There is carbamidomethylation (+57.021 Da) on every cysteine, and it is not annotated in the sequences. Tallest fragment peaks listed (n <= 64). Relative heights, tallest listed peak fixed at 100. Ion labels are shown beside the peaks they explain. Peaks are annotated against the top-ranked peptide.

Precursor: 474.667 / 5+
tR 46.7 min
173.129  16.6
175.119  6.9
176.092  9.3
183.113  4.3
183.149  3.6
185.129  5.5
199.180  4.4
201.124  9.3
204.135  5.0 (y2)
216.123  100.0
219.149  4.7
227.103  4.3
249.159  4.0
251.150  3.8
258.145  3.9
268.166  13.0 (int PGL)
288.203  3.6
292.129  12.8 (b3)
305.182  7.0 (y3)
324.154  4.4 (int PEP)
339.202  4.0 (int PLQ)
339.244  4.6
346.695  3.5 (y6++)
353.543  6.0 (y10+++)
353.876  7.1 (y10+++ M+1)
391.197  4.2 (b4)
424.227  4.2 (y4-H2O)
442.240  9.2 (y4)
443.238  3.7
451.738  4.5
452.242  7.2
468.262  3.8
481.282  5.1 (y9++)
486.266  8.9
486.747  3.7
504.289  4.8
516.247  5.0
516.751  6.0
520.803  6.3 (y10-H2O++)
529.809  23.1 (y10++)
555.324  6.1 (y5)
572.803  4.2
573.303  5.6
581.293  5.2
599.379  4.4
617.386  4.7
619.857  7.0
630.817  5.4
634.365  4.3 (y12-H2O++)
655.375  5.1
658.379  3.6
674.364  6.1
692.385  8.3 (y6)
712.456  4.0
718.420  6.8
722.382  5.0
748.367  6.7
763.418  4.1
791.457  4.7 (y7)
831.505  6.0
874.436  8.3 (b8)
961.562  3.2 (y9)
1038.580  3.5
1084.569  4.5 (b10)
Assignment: SGFVEKPEPLQVPGLVHLHTGK
ID confidence: 99%
Mods: none
Molecular formula: C109H173N29O30
Monoisotopic mass: 2368.2903 Da
Explained intensity: 32%
Backbone bonds with an ion: 12 of 21
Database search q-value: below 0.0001
Protein: Phosphoribosylaminoimidazole-succinocarboxamide synthase (purC, A0ABY6I7Y2)
Location: 2-23
Measured neutral mass: 2368.299 Da
Stretches of unproven order: S1-F3, E5-E8, P9-L10, Q11-V12, G14-L15, G21-K22

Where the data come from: Origin (species): Streptomyces peucetius subsp. caesius. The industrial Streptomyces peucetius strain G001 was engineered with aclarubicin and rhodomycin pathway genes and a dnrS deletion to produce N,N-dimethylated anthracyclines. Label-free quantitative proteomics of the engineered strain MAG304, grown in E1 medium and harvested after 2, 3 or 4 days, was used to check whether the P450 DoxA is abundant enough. Proteins were cut into peptides with trypsin. MS/MS on Q Exactive HF, fragmentation by HCD.